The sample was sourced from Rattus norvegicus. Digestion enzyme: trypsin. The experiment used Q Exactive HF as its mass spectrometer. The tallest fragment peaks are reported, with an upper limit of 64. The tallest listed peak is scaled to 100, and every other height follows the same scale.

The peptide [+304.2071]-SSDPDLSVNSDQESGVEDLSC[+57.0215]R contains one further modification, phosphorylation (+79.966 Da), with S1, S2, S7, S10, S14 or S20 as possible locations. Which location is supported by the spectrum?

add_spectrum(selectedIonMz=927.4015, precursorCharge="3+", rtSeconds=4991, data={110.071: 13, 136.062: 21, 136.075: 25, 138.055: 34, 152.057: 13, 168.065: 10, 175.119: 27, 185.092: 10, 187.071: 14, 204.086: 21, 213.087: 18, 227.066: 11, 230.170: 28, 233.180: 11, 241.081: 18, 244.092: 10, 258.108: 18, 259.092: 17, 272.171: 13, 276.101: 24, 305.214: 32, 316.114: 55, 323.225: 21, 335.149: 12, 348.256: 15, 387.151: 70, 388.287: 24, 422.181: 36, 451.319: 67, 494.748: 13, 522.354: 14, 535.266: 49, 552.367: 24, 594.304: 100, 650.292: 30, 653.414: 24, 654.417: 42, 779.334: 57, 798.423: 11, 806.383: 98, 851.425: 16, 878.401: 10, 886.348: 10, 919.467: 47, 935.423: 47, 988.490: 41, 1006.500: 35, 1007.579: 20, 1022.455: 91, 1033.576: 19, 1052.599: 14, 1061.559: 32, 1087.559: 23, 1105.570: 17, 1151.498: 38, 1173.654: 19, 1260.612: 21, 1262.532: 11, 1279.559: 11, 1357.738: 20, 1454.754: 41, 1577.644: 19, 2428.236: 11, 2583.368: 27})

Putting the modification on S10 matches b7 at 1006.500 and b8 at 1105.570; putting it on S7 does not. On the basis of y9 at 1022.455, y10 at 1151.498 and y11 at 1279.559, the site that fits is S10, not S14. It is S10, and not S2, that fits b3 at 594.304, b5 at 806.383 and b6 at 919.467. Site assignment: S10 ([+304.2071]-SSDPDLSVNS[+79.9663]DQESGVEDLSC[+57.0215]R).

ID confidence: 0.98
Assigned peaks:
594.304,b3
806.383,b5
1022.455,y9
779.334,y6
535.266,y4
935.423,y8
919.467,b6
988.490,b7-H2O
1151.498,y10
422.181,y3
1006.500,b7
305.214,whole tag
650.292,y5
175.119,y1
1087.559,b8-H2O
1577.644,y14-H3PO4
258.108,QE internal
213.087,DP internal
1105.570,b8
335.149,y2
1262.532,y11-NH3
1279.559,y11
878.401,y7
185.092,DP-CO internal
244.092,DQ internal